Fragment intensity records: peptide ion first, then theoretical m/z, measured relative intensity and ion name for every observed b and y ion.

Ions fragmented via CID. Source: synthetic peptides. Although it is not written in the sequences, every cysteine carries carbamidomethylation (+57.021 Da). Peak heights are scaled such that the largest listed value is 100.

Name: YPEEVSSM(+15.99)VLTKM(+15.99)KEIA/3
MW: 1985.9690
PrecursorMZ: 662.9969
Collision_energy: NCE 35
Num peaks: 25
261.123 4 b2+
390.166 3 b3+
418.731 1 y7++
460.277 1 y4+
519.209 5 b4+
598.325 5 y10++
607.312 4 y5+
618.277 11 b5+
641.841 100 y11++
685.357 17 y12++
690.839 3 b12++
705.309 2 b6+
735.407 18 y6+
764.357 3 b13++
792.341 3 b7+
799.412 17 y14++
828.405 6 b14++
836.455 8 y7+
863.934 34 y15++
892.926 8 b15++
912.460 13 y16++
939.376 6 b8+
949.539 5 y8+
1038.445 6 b9+
1151.529 1 b10+

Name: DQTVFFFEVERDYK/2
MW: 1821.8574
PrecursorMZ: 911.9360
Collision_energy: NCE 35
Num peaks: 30
310.176 38 y2+
345.140 5 b3+
425.203 6 y3+
444.209 4 b4+
581.304 21 y4+
591.277 5 b5+
616.801 5 y9++
690.335 12 y10++
699.838 2 b11++
710.347 20 y5+
738.346 8 b6+
739.869 14 y11++
757.352 3 b12++
790.393 23 y12++
809.415 27 y6+
838.883 3 b13++
854.422 92 y13++
885.414 4 b7+
938.458 25 y7+
1014.457 2 b8+
1085.526 46 y8+
1113.525 4 b9+
1232.595 50 y9+
1242.568 2 b10+
1379.663 70 y10+
1398.669 15 b11+
1478.731 10 y11+
1513.696 100 b12+
1579.779 7 y12+
1676.759 14 b13+

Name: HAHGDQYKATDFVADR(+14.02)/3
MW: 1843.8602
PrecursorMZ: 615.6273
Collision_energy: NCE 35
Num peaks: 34
189.135 6 y1+
209.103 12 b2+
304.162 2 y2+
311.171 1 y5++
323.638 3 b6++
346.162 2 b3+
375.199 4 y3+
405.170 3 b7++
419.209 2 y7++
454.727 2 y8++
469.217 7 b8++
474.267 8 y4+
504.736 17 b9++
518.211 14 b5+
518.775 8 y9++
555.260 14 b10++
600.306 9 y10++
621.336 10 y5+
646.269 9 b6+
664.336 12 y11++
686.307 5 b12++
721.849 4 y12++
735.842 6 b13++
736.362 12 y6+
750.360 9 y13++
771.360 4 b14++
809.333 23 b7+
818.889 100 y14++
828.874 15 b15++
837.410 18 y7+
854.408 13 y15++
908.447 21 y8+
937.427 3 b8+
1036.542 1 y9+